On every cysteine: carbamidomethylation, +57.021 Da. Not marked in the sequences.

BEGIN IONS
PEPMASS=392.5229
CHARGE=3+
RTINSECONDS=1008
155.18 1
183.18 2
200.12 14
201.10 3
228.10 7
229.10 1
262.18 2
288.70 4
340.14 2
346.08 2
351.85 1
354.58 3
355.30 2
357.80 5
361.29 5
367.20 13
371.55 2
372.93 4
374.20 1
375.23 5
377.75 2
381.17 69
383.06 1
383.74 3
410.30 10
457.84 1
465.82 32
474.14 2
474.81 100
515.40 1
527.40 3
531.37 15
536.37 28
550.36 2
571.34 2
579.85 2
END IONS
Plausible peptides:
1. NLENEGKEDK (almost certain)
Precursor error: +0.2 ppm; Intensity explained: 52%; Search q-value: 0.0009; Protein match: UPF0337 protein SAV0840 (SAV0840, Q99VG5); Position in protein: 26-35; Organism: Staphylococcus aureus; Measured neutral mass: 1174.547 Da; Stretches of unproven order: N4-E5, G6-E8, D9-K10
Annotation:
200.12 → a_2
228.10 → b_2
262.18 → y_2
288.70 → y_5 2+
410.30 → y_7 2+
465.82 → y_8-H2O 2+
474.81 → y_8 2+
531.37 → y_9 2+

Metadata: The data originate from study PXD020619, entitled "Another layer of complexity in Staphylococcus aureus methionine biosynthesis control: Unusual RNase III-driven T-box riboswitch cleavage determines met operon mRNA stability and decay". Taxon: Staphylococcus aureus subsp. aureus str. Newman. Proteins were proteolysed with trypsin. The fragments were produced by CID. Fragment m/z values are accurate only to about 0.5.